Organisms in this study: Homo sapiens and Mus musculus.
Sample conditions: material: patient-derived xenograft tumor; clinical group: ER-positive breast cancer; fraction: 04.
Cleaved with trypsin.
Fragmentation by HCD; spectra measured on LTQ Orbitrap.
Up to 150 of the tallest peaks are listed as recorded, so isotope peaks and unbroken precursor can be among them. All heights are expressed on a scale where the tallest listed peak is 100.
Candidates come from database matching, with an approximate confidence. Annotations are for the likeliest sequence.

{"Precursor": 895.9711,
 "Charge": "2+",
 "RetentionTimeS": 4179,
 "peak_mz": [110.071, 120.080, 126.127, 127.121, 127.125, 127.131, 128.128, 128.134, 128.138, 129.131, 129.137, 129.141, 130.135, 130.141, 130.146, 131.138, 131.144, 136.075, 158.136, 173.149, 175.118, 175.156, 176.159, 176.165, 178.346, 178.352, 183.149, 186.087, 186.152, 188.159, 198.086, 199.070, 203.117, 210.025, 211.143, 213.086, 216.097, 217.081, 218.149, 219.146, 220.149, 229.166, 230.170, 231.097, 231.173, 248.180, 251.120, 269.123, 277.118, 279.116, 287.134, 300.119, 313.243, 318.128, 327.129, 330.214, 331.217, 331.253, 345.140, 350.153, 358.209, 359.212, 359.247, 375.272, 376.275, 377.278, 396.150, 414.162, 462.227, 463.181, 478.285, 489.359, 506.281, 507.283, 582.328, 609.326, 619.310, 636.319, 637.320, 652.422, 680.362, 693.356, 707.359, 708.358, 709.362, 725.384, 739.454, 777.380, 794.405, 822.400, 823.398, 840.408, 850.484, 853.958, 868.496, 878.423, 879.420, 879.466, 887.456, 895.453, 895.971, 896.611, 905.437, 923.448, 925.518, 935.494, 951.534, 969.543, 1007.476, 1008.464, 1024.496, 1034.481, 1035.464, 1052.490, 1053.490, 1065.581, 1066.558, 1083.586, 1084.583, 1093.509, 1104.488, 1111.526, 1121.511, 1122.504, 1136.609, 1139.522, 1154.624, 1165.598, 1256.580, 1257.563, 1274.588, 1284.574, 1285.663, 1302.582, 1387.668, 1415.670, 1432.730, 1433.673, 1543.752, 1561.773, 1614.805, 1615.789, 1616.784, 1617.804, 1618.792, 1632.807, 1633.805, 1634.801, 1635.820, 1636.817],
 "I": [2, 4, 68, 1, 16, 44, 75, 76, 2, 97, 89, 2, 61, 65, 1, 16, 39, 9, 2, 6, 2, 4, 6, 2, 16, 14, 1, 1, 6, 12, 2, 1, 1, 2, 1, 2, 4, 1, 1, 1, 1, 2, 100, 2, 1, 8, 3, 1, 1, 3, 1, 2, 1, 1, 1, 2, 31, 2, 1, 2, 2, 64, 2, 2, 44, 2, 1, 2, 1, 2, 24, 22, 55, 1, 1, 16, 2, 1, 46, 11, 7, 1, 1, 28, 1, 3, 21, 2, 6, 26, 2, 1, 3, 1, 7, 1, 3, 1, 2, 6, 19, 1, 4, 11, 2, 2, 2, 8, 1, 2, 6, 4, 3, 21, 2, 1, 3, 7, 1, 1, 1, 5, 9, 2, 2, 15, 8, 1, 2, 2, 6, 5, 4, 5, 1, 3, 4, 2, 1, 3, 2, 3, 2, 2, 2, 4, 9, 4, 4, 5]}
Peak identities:
ion	m/z
y1	376.275
y2	489.359
y3	652.422
y4	739.454
y5	868.496
y6	969.543
y7	1083.586
y8	1154.624
y9	1285.663
y10	1432.730
b1	359.212
b2	506.281
b3	637.320
b4	708.358
b5	822.400
b6	923.448
b7	1052.490
b8	1139.522
b9	1302.582
b10	1415.670
y1-NH3	359.247
y5-H2O	850.484
y6-H2O	951.534
y7-H2O	1065.581
y7-NH3	1066.558
y8-H2O	1136.609
b3-H2O	619.310
b6-H2O	905.437
b7-H2O	1034.481
b7-NH3	1035.464
b8-H2O	1121.511
b9-H2O	1284.574
a1	331.217
a2	478.285
a3	609.326
a4	680.362
a5	794.405
a6	895.453
a7	1024.496
a8	1111.526
a9	1274.588
a10	1387.668
prec-NH3++	887.456
prec++	895.971
internal AN	186.087
internal NT-H2O	198.086
internal ES-H2O	199.070
internal TE-H2O	213.086
internal NT	216.097
internal ES	217.081
internal TE	231.097
internal FM-CO	251.120
internal ANT-H2O	269.123
internal FM	279.116
internal ANT	287.134
internal TES-H2O	300.119
internal TES	318.128
internal NTE-H2O	327.129
internal NTE	345.140
internal FMA	350.153
imm(F)	120.080
imm(Y)	136.075
intact tag	230.170
reporter ion	126.127
reporter ion	127.121
reporter ion	127.125
reporter ion	127.131
reporter ion	128.128
reporter ion	128.134
reporter ion	128.138
reporter ion	129.131
reporter ion	129.137
reporter ion	129.141
reporter ion	130.135
reporter ion	130.141
reporter ion	130.146
reporter ion	131.138
reporter ion	131.144
intact tag isotope	231.173
y1 isotope	377.278
b2 isotope	507.283
b4 isotope	709.362
b5 isotope	823.398
b7 isotope	1053.490
y7 isotope	1084.583
Potential peptides:
1. [+229.1629]-EFMANTESYLK[+229.1629]	0.99
Elemental formula: C75[13C]8H129N15[15N]2O24S; Theoretical neutral mass: 1789.9326 Da; Bond coverage: 10 of 10; Source protein: DNA replication complex GINS protein SLD5 (GINS4, Q9BRT9); Position in protein: 132-142; Taxon: Homo sapiens; Measured neutral mass: 1789.928 Da